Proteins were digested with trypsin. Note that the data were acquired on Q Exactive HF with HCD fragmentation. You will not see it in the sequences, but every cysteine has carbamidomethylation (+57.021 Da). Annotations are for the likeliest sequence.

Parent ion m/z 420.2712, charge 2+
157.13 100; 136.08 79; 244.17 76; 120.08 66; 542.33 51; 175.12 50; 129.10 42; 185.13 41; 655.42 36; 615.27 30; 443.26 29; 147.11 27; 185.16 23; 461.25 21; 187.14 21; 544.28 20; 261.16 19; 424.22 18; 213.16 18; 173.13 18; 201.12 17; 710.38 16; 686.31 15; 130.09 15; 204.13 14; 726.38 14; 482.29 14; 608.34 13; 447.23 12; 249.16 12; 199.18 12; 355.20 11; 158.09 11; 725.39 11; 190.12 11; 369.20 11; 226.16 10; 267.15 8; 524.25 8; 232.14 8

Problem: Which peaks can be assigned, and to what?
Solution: y_1-18 = 129.10, y_1-17 = 130.09, y_1 = 147.11, a_2 = 157.13, b_2 = 185.13, y_2-18 = 226.16, y_2 = 244.17, y_3-17 = 355.20, y_4 = 443.26, y_5 = 542.33, y_6 = 655.42

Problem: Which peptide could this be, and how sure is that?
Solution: {"ALIVAQPK": "secure, 99%"}

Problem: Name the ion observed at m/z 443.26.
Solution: Assignment for m/z 443.26: y_4, i.e. the last 4 residues (AQPK), charge 1+.

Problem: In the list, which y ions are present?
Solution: y1, y2, y4, y5 and y6.

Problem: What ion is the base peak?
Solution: m/z 157.13 is a_2: the first 2 residues (AL), charge 1+, minus CO.

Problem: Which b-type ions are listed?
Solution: b2.